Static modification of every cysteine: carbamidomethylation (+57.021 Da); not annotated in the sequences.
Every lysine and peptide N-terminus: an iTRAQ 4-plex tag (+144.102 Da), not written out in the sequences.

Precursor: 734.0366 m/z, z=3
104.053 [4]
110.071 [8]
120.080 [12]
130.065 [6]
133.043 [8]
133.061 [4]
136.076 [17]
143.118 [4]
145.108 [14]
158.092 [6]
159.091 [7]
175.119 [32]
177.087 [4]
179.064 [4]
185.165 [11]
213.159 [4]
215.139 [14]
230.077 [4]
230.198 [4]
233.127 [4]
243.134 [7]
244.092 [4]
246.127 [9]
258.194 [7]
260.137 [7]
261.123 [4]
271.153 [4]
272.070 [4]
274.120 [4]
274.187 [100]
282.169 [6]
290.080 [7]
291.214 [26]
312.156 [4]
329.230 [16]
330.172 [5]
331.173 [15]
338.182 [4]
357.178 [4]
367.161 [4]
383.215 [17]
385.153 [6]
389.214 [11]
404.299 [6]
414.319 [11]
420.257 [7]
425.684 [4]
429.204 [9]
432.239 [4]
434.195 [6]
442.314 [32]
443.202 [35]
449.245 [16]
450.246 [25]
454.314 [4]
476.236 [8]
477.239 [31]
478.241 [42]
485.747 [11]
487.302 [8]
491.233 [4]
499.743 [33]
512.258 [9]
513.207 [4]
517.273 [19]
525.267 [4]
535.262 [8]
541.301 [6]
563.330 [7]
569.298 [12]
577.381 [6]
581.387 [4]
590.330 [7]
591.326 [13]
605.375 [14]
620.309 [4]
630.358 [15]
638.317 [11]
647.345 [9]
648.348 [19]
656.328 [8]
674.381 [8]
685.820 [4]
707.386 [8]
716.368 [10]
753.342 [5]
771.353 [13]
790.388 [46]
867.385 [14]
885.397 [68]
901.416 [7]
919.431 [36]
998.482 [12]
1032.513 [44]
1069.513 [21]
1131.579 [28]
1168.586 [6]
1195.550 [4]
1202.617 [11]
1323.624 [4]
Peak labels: 110.07 (immonium H), 133.04 (immonium C(cam)), 145.11 (intact tag), 158.09 (y1-NH3), 159.09 (immonium W), 175.12 (y1), 185.17 (int. VL-CO), 213.16 (int. VL), 215.14 (int. LE-CO), 230.08 (int. N(+0.98)N), 243.13 (int. LE), 244.09 (int. QD), 272.07 (int. EC-H2O), 274.12 (int. WS), 274.19 (y2), 282.17 (b1), 290.08 (int. EC), 357.18 (int. LQD), 383.22 (b2), 389.21 (y3), 434.20 (b6-H2O 2+), 443.20 (b6 2+), 491.23 (b7-NH3 2+), 499.74 (b7 2+), 517.27 (y4), 535.26 (b8 2+), 541.30 (a3), 569.30 (b3), 630.36 (y5), 638.32 (b4-H2O), 656.33 (b4), 753.34 (b5-H2O), 771.35 (b5), 790.39 (y6), 867.39 (b6-H2O), 885.40 (b6), 901.42 (y7-H2O), 919.43 (y7), 998.48 (b7), 1032.51 (y8), 1069.51 (b8), 1131.58 (y9), 1168.59 (b9), 1202.62 (y10)
Top candidate: HTWSN(+0.98)NLAVLECLQDVR - 95%
PTMs: deamidation on N5
Chemical formula: C92[13C]3H150N27[15N]O30S
Calculated mass: 2199.0864 Da
Bonds covered: 16 of 16
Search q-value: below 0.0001
Protein: Golgi apparatus protein 1 (Glg1, Q61543)
Protein positions: 125-141
Measured neutral mass: 2199.088 Da
Order not shown by the fragments: none

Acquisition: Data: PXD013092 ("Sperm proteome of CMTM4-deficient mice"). Taxon: Mus musculus. For digestion, trypsin was used. Acquisition was done on Q Exactive.